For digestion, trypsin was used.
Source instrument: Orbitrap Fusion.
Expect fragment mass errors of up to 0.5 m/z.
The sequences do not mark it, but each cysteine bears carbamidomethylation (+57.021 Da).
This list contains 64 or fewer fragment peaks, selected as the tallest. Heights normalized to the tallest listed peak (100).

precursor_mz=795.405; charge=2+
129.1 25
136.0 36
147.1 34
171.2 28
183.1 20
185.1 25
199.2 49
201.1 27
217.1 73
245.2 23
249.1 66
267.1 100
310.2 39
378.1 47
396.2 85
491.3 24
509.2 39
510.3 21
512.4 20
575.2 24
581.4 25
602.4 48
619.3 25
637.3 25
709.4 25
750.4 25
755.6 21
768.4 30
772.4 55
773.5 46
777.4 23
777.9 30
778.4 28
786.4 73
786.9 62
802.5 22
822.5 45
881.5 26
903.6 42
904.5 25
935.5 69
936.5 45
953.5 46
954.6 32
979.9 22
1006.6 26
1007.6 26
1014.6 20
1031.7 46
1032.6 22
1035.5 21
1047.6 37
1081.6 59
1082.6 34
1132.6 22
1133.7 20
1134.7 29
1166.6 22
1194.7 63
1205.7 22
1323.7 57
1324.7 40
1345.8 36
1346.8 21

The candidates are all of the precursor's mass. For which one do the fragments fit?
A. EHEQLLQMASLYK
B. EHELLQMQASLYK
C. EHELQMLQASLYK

C
Number of matched b and y ions: 11 for A, 13 for B and 16 for C.

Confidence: 0.99
Interpreted peaks:
- y1-H2O, 129.1
- Y immonium, 136.0
- y1, 147.1
- b2-H2O, 249.1
- b2, 267.1
- y2, 310.2
- b3-H2O, 378.1
- b3, 396.2
- b4-H2O, 491.3
- b4, 509.2
- y4, 510.3
- y5, 581.4
- b5-H2O, 619.3
- b5, 637.3
- y6, 709.4
- b6-H2O, 750.4
- b6, 768.4
- precursor-H2O 2+, 786.4
- y7, 822.5
- b7, 881.5
- y8, 953.5
- y8 isotope, 954.6
- y9, 1081.6
- y9 isotope, 1082.6
- y10, 1194.7
- y11, 1323.7
- y11 isotope, 1324.7